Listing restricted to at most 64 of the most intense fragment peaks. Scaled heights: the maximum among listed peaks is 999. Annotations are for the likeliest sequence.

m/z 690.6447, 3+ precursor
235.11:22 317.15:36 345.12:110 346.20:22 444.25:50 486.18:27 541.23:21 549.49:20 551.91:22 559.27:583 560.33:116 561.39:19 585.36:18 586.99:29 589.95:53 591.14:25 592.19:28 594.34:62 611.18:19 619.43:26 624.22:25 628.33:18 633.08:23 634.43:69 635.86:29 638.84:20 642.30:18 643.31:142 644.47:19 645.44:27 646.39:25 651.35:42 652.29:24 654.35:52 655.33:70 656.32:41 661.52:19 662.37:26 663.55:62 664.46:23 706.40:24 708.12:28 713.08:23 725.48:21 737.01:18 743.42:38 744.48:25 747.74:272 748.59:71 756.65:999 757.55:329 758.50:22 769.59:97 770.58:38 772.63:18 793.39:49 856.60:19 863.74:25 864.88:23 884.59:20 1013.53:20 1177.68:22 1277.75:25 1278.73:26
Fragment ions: y7 (769.59); y8 +D (884.59); y9 +E (1013.53); y11 +TY (1277.75); y12(2+) +H (708.12); y13(2+) +P (756.65); y15(2+) +VD (863.74); b2 +TY(ph) (345.12); b3 +V (444.25); b4 +D (559.27); b6 +PH (793.39); b4-H2O (541.23); a2 (317.15); y13-H2O(2+) or b12-H2O(2+) (747.74); b4 isotope (560.33); y7 isotope (770.58)
What it could be:
* TY(ph)VDPHTYEDPNQAVLK - 0.98
Mods: phosphorylation on Y2; Formula: C89H133N22O33P; Cleavages seen: 8 of 16; Protein match: Ephrin type-A receptor 2 (EPHA2, P29317); Order not shown by the fragments: T1-Y2, T7-Y8, P11-K17

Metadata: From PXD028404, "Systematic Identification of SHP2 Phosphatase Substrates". Taxon: Homo sapiens. The study identifies direct substrates of the tyrosine phosphatase SHP2 (PTPN11) by combining three phosphoproteomic experiments in SHP2-knockout HEK293 cells re-expressing wild-type or substrate-trapping (C459S/D425A) SHP2 after EGF stimulation. The experiments are pull-down of the trapping mutant complex, global phosphotyrosine profiling, and an in vitro dephosphorylation assay of vanadate-released trapped substrates. DOK1 pull-downs were used for validation. Recorded for this sample: strain: HEK293 SHP2 knockout; material: cells; genotype: SHP2 C459S/D425A substrate-trapping mutant; treatment: EGF; extract: global, PT66 phosphotyrosine antibody and PolyMAC enrichment. The protease here was trypsin. Acquisition: CID on LTQ Orbitrap Velos. Expect fragment mass errors of up to 0.5 m/z.